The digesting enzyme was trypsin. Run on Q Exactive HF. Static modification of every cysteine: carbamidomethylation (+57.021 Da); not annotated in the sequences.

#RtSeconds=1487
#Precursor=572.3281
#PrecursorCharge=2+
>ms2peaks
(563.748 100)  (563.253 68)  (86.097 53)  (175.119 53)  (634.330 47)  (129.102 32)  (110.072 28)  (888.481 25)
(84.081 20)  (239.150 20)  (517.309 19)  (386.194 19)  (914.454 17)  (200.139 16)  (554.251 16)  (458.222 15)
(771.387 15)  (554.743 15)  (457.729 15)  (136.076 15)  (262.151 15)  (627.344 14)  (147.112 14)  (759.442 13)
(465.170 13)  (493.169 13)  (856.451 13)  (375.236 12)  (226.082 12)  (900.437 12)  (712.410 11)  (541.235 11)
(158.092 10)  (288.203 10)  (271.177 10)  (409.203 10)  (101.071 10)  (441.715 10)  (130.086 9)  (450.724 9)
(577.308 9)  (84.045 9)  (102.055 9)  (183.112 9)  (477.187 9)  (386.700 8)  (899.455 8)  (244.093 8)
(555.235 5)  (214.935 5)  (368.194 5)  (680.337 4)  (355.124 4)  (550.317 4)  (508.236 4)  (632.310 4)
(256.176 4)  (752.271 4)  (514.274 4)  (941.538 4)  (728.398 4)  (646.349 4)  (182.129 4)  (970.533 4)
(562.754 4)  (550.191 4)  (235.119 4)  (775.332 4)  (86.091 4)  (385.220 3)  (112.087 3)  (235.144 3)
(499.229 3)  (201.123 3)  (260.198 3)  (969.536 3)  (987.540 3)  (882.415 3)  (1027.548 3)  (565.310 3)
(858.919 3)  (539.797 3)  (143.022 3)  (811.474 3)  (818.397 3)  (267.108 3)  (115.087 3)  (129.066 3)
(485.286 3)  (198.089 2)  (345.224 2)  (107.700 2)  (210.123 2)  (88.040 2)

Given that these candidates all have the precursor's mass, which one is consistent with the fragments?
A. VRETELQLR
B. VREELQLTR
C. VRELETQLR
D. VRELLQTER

C, VRELETQLR.

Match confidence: firm, 99%
What each peak is: y1 175.119; y2 288.203; y4 517.309; y5 646.349; y6 759.442; y7 888.481; b2 256.176; b3 385.220; b5 627.344; b6 728.398; b7 856.451; b8 969.536; y1-NH3 158.092; y2-NH3 271.177; y8-NH3 1027.548; b2-NH3 239.150; b3-NH3 368.194; a8 941.538; E-H2O immonium 84.045; L/I immonium 86.097; Q immonium 101.071; E immonium 102.055; R-NH3 immonium 112.087